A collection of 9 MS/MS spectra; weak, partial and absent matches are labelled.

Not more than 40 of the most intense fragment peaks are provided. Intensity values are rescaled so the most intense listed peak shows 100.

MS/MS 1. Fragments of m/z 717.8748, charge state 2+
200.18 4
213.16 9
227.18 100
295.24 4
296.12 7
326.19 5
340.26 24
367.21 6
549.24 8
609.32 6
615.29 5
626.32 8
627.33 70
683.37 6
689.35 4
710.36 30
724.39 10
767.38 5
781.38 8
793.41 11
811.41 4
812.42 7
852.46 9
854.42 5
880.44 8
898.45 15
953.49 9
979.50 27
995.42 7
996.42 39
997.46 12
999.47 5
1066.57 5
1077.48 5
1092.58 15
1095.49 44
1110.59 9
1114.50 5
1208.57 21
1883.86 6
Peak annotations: y3 +SEK[Label:2H(4)] (367.21), y5 +PY (627.33), y8 +STT[Phospho] (996.42), y9 +V (1095.49), y10 +I (1208.57), b2 +LL (227.18), b3 +I (340.26), y5-H2O (609.32), y6-H3PO4 (710.36), y7-H3PO4 (811.41), y8-H3PO4 (898.45), y9-H2O (1077.48), IV internal (213.16)
Leading candidate: LLIVSTT[Phospho]PYSEK[Label:2H(4)]
Probability: 0.90
Close rivals: LLIVST[Phospho]TPYSEK[Label:2H(4)] (0.05)
The site of the modification is ambiguous.
Observed mass: 1433.735 Da

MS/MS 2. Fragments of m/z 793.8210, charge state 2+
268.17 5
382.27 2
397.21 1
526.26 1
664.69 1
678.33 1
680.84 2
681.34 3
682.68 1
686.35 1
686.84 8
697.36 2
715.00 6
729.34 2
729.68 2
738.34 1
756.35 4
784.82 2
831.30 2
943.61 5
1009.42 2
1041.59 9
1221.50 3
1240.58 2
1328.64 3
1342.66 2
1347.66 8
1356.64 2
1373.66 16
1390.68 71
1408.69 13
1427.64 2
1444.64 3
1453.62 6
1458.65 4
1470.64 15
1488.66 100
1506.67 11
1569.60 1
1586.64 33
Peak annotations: y2 +SR[Label:13C(6)] (268.17), y3 +E (397.21), y4 +E (526.26), y6 +TE (756.35), b3 +GR[Label:13C(6)]R[Label:13C(6)] (382.27), b6 +S[Phospho]S[Phospho]D (831.30), y6-H2O (738.34), b10-H3PO4 (1221.50), prec-H2O²⁺ (784.82), prec (1586.64)
Leading candidate: GR[Label:13C(6)]R[Label:13C(6)]S[Phospho]S[Phospho]DTEEESR[Label:13C(6)]
Probability: 0.90
Close rivals: nothing close
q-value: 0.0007; Observed mass: 1585.627 Da

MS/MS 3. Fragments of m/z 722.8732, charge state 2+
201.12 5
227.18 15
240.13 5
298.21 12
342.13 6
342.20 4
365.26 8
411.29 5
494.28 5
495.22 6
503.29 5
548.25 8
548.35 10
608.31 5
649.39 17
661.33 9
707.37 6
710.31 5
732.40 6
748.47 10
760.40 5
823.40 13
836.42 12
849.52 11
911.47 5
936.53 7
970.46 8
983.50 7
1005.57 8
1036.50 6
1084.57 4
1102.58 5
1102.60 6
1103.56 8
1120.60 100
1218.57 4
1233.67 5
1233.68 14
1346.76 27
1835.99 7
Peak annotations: y2 +FK[Label:2H(4)] (298.21), y3 +L (411.29), y4 +H (548.35), y5 +T (649.39), y6 +V (748.47), y7 +T (849.52), y8 +S (936.53), y9 +S[Phospho] (1103.56), y10 +D (1218.57), b2 +LL (227.18), b3 +D (342.20), y9-H3PO4 (1005.57), y9-H3PO4²⁺ (503.29), y10-H3PO4 (1120.60), y11-H3PO4 (1233.68), TV internal (201.12)
Leading candidate: LLDS[Phospho]STVTHLFK[Label:2H(4)]
Probability: 0.80
Close rivals: LLDSS[Phospho]TVTHLFK[Label:2H(4)] (0.15)
The site of the modification is ambiguous.
Observed mass: 1443.732 Da

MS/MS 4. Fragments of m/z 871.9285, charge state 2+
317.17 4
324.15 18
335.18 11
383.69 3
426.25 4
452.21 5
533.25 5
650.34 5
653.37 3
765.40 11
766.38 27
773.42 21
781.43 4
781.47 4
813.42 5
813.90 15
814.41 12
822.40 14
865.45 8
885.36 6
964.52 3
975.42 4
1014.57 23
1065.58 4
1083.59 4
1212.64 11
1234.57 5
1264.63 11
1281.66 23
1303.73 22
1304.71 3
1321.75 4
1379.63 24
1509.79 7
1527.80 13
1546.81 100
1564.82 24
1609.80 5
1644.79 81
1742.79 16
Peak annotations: y6 (781.47), b2 +WH (324.15), b3 +Q (452.21), y11-H3PO4 (1321.75)
Leading candidate: WHQVETT[Phospho]PLR[Label:13C(6)]EEK[Label:2H(4)]
Probability: 0.35
Close rivals: WHQVET[Phospho]TPLR[Label:13C(6)]EEK[Label:2H(4)] (0.20)
The site of the modification is ambiguous.
Observed mass: 1741.842 Da

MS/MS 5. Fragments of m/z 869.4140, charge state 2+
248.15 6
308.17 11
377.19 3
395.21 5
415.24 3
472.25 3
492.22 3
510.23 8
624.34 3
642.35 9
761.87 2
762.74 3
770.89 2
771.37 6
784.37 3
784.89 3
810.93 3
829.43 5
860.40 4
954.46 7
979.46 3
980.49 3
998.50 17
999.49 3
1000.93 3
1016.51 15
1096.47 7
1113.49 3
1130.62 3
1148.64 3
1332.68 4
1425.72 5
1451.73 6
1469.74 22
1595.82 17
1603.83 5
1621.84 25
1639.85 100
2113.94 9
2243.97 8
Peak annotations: y3 +SFR[Label:13C(6)] (415.24), y10 (1096.47), y14²⁺ (784.37), b3 +VAH (308.17), b4 +S (395.21), b5 +D (510.23), b6 +K[Label:2H(4)] (642.35), y10-H3PO4 (998.50), y11-H3PO4 (1130.62), y13-H3PO4 (1332.68), y14-H3PO4 (1469.74), y15-H3PO4²⁺ (770.89), b4-H2O (377.19), b5-H2O (492.22), b6-H2O (624.34), prec-H2O²⁺ (860.40), HSDK[Label:2H(4)] internal (472.25)
Leading candidate: VAHSDK[Label:2H(4)]PGSTS[Phospho]TASFR[Label:13C(6)]
Probability: 0.30
Close rivals: VAHSDK[Label:2H(4)]PGS[Phospho]TSTASFR[Label:13C(6)] (0.20); VAHSDK[Label:2H(4)]PGST[Phospho]STASFR[Label:13C(6)] (0.15); VAHSDK[Label:2H(4)]PGSTST[Phospho]ASFR[Label:13C(6)] (0.15)
The site of the modification is ambiguous.
Observed mass: 1736.813 Da

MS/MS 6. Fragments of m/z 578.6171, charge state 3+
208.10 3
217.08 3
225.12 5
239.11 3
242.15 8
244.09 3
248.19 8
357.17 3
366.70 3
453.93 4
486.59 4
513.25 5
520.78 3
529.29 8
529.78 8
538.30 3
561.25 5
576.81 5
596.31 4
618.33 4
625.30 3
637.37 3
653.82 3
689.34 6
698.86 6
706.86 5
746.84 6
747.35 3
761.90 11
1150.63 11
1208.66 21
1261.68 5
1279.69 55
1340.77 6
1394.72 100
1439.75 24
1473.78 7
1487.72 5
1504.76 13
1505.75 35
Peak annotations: y5 (538.30), y6 +V (637.37), y11²⁺ (625.30), y12²⁺ +G (653.82), y13²⁺ +A (689.34), y14²⁺ +D (746.84), b2 +IQ (242.15), b3 +D (357.17), y12-H3PO4 (1208.66), y13-H3PO4 (1279.69), y14-H3PO4 (1394.72), y15-H3PO4²⁺ (761.90), b2-NH3 (225.12), QD internal (244.09)
Leading candidate: IQDAGPAS[Phospho]R[Label:13C(6)]DVQATGR[Label:13C(6)]
Probability: 0.85
Close rivals: nothing close
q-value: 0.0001; Observed mass: 1732.829 Da

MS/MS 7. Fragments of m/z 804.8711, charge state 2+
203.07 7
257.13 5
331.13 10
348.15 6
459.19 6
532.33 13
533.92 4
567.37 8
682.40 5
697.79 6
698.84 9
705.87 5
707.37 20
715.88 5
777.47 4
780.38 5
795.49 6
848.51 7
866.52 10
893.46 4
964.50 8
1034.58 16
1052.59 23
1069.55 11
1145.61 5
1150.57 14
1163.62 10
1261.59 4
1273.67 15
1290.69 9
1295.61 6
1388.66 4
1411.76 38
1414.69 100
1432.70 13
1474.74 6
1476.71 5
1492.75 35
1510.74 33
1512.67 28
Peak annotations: y6 (780.38), y7 +L (893.46), y8 +A (964.50), y10 +GE (1150.57), b2 +SD (203.07), b3 +Q (331.13), b4 +Q (459.19), y5-H3PO4 (567.37), y6-H3PO4 (682.40), y7-H3PO4 (795.49), y8-H3PO4 (866.52), y10-H3PO4 (1052.59), y11-NH3 (1261.59), y12-H2O (1388.66)
Leading candidate: SDQQGEALDSS[Phospho]QK[Label:2H(4)]K[Label:2H(4)]
Probability: 0.60
Close rivals: SDQQGEALDS[Phospho]SQK[Label:2H(4)]K[Label:2H(4)] (0.35)
The site of the modification is ambiguous.
Observed mass: 1607.728 Da

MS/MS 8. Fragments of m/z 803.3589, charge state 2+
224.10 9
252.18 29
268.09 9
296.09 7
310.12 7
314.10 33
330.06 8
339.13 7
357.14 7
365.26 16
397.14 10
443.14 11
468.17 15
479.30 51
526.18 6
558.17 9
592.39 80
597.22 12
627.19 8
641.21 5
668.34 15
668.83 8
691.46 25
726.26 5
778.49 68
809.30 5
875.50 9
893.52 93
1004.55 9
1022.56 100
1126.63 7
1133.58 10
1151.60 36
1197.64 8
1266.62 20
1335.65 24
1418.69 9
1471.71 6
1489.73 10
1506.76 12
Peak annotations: y2 +AR[Label:13C(6)] (252.18), y3 +I (365.26), y4 +N (479.30), y5 +L (592.39), y6 +V (691.46), y7 +S (778.49), y8 +D (893.52), y9 +E (1022.56), y10 +E (1151.60), y11 +D (1266.62), y8-H2O (875.50), y9-H2O (1004.55), y10-H2O (1133.58), y12-H3PO4 (1335.65), b4-H3PO4 (357.14)
Leading candidate: ATS[Phospho]DEEDSVLNIAR[Label:13C(6)]
Probability: 0.85
Close rivals: AT[Phospho]SDEEDSVLNIAR[Label:13C(6)] (0.10)
The site of the modification is ambiguous.
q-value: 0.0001; Observed mass: 1604.703 Da

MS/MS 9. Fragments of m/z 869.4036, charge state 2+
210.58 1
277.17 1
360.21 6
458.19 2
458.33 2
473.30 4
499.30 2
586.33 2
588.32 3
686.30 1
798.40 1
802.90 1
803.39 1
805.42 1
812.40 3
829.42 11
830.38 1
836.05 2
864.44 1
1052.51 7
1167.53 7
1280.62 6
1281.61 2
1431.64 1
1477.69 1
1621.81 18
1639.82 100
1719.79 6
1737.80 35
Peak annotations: y7 (864.44), y9 +ST (1052.51), y10 +D (1167.53), y11 +I (1280.62), b2 +R[Label:13C(6)]N (277.17), b3 +T[Phospho] (458.19), b5 +ID (686.30), y13-H3PO4 (1477.69), b3-H3PO4 (360.21), b4-H3PO4 (473.30), b5-H3PO4 (588.32), prec (1737.80)
Leading candidate: R[Label:13C(6)]NT[Phospho]IDSTSSFSQFR[Label:13C(6)]
Probability: 0.90
Close rivals: nothing close
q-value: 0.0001; Observed mass: 1736.793 Da

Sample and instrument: Species sampled: Homo sapiens. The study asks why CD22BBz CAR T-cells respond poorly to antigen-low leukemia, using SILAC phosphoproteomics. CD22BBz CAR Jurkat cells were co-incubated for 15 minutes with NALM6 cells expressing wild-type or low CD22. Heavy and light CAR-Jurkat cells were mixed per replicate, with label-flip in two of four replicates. enzyme=trypsin. The mass spectrometer was Q Exactive HF-X. The software merged each recognised isotope cluster into one peak at charge 1.